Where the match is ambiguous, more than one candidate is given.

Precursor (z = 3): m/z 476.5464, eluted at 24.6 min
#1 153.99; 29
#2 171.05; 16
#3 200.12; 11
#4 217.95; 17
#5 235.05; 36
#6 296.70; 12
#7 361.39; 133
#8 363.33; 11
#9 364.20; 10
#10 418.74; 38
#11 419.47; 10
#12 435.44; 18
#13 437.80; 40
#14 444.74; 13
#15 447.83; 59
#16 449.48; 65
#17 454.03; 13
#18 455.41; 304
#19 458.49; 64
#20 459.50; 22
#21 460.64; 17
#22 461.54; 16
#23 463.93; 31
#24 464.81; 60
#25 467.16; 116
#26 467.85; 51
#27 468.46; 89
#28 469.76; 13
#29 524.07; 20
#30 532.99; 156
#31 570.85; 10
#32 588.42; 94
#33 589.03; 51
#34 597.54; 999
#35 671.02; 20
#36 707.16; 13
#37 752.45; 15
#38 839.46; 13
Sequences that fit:
1) SM[+15.9949]EEVDENFRR: 99%
Elemental formula: C57H90N18O23S
Error: +1.9 ppm
Explained intensity: 62%
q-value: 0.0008
Neutral mass: 1426.617 Da
Identified fragments:
ion	m/z
b2	235.05
y5++	361.39
y10+++	447.83
b8-H2O++ or b8-NH3++	467.16
y7++	468.46
y8++	532.99
y9-H2O++	588.42
y9++	597.54

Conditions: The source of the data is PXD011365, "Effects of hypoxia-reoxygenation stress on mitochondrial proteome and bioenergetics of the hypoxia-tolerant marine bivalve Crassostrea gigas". In terms of species, the sample is from Magallana gigas. The sample: material: gill mitochondria. The digest was prepared with trypsin. The peptide ions were fragmented by CID. Expect fragment mass errors of up to 0.5 m/z.